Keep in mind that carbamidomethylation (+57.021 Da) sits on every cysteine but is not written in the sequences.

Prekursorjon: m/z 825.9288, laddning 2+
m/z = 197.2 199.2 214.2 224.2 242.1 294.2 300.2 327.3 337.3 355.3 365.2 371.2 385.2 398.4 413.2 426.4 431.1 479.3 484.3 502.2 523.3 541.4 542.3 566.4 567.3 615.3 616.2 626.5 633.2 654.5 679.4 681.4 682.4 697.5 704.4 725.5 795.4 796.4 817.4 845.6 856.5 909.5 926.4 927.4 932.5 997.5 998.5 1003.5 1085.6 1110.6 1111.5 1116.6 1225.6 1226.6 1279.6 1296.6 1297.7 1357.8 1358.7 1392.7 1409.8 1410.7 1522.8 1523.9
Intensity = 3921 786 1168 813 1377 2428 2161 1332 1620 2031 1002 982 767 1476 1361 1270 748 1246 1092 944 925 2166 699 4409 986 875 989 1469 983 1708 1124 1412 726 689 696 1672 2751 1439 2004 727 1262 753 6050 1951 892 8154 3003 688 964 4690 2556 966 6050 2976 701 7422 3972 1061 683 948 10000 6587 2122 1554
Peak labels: 294.2: y2; 365.2: y3; 479.3: y4; 566.4: y5; 681.4: y6; 795.4: y7; 926.4: y8; 997.5: y9; 1110.6: y10; 1225.6: y11; 1296.6: y12; 1409.8: y13; 1522.8: y14; 242.1: b2; 355.3: b3; 426.4: b4; 541.4: b5; 654.5: b6; 725.5: b7; 856.5: b8; 1085.6: b10; 1357.8: b13; 679.4: b13^2; 909.5: y8-NH3; 1279.6: y12-NH3; 1392.7: y13-NH3; 224.2: b2-H2O; 337.3: b3-H2O; 523.3: b5-H2O; 214.2: a2; 327.3: a3; 626.5: a6; 697.5: a7; 398.4: a4 or y7^2; 542.3: b5 isotope; 567.3: y5 isotope; 682.4: y6 isotope; 796.4: y7 isotope; 927.4: y8 isotope; 998.5: y9 isotope; 1111.5: y10 isotope; 1226.6: y11 isotope; 1297.7: y12 isotope; 1358.7: b13 isotope; 1410.7: y13 isotope; 1523.9: y14 isotope
Peptide candidates:
#1 KILADLAMNDSNAFK [0.99]
Elemental formula: C72H119N19O23S | Calculated mass: 1649.8447 Da | Mass error: -1.0 ppm | Residues whose order the peaks leave open: F14-K15

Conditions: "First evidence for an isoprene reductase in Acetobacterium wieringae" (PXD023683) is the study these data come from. Sample conditions: organism: enrichment culture (Acetobacterium wieringae and Comamonas sp.); material: cells; medium: H2/bicarbonate minimal medium; treatment: isoprene; time: 10 days. Proteins were cut into peptides with trypsin. Mass spectrometer Orbitrap Fusion Lumos, fragmentation HCD. MS2 resolution: low (0.5 m/z tolerance).